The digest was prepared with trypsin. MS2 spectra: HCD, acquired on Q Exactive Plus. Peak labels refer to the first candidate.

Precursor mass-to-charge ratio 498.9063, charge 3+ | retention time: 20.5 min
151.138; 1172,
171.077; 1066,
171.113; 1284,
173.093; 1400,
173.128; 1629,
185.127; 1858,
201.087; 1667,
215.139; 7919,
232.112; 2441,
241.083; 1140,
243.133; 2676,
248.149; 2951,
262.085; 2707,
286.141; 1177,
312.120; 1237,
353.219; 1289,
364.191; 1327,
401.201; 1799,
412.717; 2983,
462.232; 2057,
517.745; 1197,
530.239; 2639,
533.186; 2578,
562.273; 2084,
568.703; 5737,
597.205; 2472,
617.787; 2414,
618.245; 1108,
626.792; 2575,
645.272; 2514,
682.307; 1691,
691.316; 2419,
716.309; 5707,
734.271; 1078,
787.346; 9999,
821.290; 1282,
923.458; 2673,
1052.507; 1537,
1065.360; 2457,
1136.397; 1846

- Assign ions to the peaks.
  185.127 y_1 +R[+10.0083]
401.201 y_3 +SE
530.239 y_4 +E
645.272 y_5 +D
716.309 y_6 +A
787.346 y_7 +A
923.458 y_8 +K[+8.0142]
462.232 y_8++
1052.507 y_9 +E
562.273 y_10++ +A
626.792 y_11++ +E
691.316 y_12++ +E
243.133 b_2 +LE
517.745 y_9-H2O++
617.787 y_11-H2O++
682.307 y_12-H2O++
215.139 a_2
173.093 int(EA-CO)
201.087 int(EA)

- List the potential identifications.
  1) LEEAEK[+8.0142]AADESER[+10.0083] [99%]

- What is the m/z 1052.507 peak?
  The peak at m/z 1052.507 comes from y_9, that is, the last 9 residues (EKAADESER), charge 1+.

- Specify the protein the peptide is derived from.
  Tropomyosin beta chain (TPM2, P07951), residues 113 to 125 (other genes whose proteins hold it: 3).

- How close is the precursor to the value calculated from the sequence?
  The expected m/z is 498.9061, making the error +0.4 ppm.

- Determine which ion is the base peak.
  Ion: y_7. m/z: 787.346. Corresponds to the last 7 residues (AADESER), charge 1+.